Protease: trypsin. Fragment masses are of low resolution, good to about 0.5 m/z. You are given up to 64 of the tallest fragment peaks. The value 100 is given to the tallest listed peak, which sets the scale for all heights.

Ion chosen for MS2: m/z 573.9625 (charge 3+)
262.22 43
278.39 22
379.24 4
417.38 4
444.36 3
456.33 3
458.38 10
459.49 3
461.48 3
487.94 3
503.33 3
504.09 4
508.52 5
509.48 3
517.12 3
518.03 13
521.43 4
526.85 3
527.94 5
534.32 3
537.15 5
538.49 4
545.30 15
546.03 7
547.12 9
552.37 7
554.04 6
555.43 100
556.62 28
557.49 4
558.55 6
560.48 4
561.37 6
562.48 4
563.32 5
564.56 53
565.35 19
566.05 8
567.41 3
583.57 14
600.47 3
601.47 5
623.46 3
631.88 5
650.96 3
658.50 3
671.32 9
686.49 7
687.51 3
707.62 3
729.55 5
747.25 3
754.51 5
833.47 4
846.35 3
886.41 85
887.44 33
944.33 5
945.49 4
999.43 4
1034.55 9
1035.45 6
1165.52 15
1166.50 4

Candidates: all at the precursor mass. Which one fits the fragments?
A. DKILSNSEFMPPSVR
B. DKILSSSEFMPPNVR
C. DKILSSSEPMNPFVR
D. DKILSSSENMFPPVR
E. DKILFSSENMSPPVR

Choice A, DKILSNSEFMPPSVR.

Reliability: confident, 99%
Fragment annotation: 458.38 (y4); 555.43 (y5); 278.39 (y5^2); 686.49 (y6); 833.47 (y7); 417.38 (y7^2); 671.32 (b6); 444.36 (b8^2); 1034.55 (b9); 518.03 (b9^2); 1165.52 (b10); 583.57 (b10^2); 631.88 (b11^2); 459.49 (y4 isotope); 556.62 (y5 isotope); 687.51 (y6 isotope); 1035.45 (b9 isotope); 1166.50 (b10 isotope)